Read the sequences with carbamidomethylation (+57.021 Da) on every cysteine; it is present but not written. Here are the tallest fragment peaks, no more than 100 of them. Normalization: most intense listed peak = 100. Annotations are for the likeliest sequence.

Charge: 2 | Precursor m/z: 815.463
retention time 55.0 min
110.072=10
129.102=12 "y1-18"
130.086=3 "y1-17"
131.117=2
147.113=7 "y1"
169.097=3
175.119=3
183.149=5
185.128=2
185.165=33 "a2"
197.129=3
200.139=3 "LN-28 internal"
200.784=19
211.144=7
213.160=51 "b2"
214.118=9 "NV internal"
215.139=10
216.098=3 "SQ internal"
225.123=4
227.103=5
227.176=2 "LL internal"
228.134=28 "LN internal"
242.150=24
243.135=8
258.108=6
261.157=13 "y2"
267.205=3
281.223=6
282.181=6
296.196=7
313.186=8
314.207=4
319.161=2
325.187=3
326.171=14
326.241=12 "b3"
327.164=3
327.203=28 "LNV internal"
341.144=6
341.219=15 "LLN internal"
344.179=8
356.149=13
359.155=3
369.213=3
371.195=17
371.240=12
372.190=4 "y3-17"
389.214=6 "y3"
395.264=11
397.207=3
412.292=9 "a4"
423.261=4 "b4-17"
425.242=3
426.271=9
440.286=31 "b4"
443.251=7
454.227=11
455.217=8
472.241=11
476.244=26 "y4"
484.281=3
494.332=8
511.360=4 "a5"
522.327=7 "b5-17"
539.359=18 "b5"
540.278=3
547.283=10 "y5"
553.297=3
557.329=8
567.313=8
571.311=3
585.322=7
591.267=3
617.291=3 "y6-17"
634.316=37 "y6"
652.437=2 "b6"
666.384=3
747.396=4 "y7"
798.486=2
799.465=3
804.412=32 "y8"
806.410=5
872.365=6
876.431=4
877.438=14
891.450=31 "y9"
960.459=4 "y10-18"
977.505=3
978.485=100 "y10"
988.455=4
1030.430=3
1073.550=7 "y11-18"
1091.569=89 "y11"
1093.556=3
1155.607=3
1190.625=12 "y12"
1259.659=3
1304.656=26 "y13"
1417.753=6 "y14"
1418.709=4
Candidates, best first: {"VLLNVISSGISASQNK": "99%"}
PTMs: none; Bonds covered: 14 of 15; Protein match: Neuroglian isoform X1 (411829, A0A7M7MKH7); Observed mass: 1628.911 Da

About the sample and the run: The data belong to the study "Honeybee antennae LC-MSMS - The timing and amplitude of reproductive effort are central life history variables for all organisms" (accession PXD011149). The biological material was derived from Apis mellifera. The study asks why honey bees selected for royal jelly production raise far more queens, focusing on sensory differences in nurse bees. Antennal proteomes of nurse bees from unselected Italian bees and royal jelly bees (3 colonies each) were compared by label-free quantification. Digestion enzyme: trypsin. Spectra from Q Exactive.